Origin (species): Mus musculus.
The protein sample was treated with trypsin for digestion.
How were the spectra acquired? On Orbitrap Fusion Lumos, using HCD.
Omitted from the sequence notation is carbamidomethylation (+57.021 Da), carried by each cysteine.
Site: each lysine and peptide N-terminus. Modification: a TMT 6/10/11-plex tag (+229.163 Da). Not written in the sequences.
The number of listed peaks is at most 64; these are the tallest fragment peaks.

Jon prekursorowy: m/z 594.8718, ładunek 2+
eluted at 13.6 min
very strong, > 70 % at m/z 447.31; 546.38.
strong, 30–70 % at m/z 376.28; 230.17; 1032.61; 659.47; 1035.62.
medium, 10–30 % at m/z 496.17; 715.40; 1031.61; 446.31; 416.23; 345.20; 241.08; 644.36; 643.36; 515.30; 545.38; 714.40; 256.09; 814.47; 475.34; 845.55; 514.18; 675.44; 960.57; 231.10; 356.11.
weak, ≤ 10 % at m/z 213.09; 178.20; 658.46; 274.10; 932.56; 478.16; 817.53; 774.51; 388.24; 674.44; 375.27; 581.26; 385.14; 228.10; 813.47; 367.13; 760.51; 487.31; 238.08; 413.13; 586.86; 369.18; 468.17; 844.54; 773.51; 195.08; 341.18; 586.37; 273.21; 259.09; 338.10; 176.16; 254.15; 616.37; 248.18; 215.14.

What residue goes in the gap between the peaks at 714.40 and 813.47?
The gap equals 99.07 and corresponds to valine (V), which has a residue mass of 99.07.

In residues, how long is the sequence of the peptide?
The peptide has 7 residues.

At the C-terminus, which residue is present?
That is lysine (K).

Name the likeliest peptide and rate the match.
DAVQAVK
ID confidence: 0.99
Alternative assignments: n/a

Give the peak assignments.
ion	m/z
y_3	546.38
y_1	376.28
cleaved tag	230.17
b_2	416.23
b_1	345.20
b_4	643.36
b_3	515.30
b_5	714.40
y_2	475.34
a_2	388.24
y_4	674.44
b_6	813.47
a_3	487.31
y_6	844.54
y_5	773.51

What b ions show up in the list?
b1, b2, b3, b4, b5 and b6.

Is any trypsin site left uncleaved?
No missed cleavages.